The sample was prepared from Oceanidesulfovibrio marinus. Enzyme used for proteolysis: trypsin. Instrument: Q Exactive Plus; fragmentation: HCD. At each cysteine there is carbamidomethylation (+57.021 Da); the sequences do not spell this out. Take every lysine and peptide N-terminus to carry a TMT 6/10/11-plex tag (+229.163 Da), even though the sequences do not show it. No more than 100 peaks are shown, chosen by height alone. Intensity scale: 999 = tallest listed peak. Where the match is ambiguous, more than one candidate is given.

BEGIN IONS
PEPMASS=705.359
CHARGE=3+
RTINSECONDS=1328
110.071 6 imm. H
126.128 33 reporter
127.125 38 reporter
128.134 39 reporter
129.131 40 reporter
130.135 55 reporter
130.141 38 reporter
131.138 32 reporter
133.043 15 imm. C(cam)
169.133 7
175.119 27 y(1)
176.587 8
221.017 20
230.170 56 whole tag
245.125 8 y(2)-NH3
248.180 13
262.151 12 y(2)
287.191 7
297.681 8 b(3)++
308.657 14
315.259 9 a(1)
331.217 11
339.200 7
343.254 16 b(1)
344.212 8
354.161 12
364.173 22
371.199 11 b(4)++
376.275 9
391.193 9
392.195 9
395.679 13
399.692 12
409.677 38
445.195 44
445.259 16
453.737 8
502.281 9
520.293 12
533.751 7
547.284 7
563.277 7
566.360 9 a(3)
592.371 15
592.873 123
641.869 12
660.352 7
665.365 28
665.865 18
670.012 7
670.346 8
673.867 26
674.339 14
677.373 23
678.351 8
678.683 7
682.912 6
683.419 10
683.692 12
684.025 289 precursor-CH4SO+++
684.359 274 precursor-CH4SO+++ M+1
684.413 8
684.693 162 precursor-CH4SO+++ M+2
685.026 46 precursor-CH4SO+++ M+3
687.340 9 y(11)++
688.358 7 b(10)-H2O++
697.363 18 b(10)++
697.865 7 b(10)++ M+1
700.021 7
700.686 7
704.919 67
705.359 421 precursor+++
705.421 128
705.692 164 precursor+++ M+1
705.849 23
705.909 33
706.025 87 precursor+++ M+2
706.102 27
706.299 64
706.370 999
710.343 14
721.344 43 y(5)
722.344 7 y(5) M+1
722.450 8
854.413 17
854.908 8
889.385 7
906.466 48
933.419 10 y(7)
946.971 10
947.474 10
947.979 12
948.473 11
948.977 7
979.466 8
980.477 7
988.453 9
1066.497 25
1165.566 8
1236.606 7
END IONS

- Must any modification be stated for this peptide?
  Yes. Mods: oxidation on M4.

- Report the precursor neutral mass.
  First m/z − 1.00728, then × 3: 2113.055 Da.

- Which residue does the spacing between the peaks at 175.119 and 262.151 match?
  Spacing 87.032 -> serine (S), residue mass 87.032.

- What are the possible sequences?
  IHNM[Oxidation]VANRPDWCISR (almost certain, 99%)